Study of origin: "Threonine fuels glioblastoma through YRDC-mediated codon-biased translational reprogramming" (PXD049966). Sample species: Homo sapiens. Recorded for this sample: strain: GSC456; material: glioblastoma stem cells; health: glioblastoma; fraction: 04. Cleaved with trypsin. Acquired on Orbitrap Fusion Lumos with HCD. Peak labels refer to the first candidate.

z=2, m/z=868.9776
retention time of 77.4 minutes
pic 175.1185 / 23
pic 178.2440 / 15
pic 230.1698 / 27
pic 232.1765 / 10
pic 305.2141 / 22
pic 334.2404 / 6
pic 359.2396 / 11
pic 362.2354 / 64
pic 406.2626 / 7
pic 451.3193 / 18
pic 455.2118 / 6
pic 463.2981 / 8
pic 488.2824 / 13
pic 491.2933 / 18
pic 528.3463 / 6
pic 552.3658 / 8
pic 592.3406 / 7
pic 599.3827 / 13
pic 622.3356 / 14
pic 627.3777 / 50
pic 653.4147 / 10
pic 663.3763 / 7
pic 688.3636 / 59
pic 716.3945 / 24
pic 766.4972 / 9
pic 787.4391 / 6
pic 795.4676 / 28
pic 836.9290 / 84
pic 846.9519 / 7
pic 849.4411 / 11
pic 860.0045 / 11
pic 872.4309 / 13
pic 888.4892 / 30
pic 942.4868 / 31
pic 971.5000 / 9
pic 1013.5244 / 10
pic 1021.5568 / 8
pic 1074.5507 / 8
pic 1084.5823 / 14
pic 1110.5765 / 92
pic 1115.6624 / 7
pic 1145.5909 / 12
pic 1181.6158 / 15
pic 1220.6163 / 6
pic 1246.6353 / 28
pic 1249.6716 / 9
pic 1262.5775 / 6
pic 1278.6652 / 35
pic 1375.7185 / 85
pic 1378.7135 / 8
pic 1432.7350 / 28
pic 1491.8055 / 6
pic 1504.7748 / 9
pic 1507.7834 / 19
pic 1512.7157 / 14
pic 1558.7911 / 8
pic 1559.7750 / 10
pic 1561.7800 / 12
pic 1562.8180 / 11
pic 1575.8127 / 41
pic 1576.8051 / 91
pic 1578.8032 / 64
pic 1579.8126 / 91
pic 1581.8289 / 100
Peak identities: [(175.1185, "y(1)"), (359.2396, "y(3)"), (488.2824, "y(4)"), (716.3945, "y(6)"), (942.4868, "y(8)"), (1013.5244, "y(9)"), (1110.5765, "y(10)"), (1181.6158, "y(11)"), (1278.6652, "y(12)"), (1375.7185, "y(13)"), (688.3636, "y(13)²⁺"), (362.2354, "b(1)"), (627.3777, "b(4)"), (795.4676, "b(6)"), (1021.5568, "b(8)"), (1249.6716, "b(10)"), (1378.7135, "b(11)"), (1491.8055, "b(12)"), (334.2404, "a(1)"), (528.3463, "a(3)"), (599.3827, "a(4)"), (455.2118, "int. PEVE"), (305.2141, "tag ion")]
Best match: [TMTpro]-GPPAPAPEVEELAR, probability 99%
Elemental formula: C71[13C]7H126N18[15N]2O24
Theoretical neutral mass: 1735.9429 Da
Mass error: -1.3 ppm
Backbone bonds with an ion: 11 of 13
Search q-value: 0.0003
Species: Homo sapiens
Measured neutral mass: 1735.941 Da
Residues the ladder does not order: P7-E8, V9-E10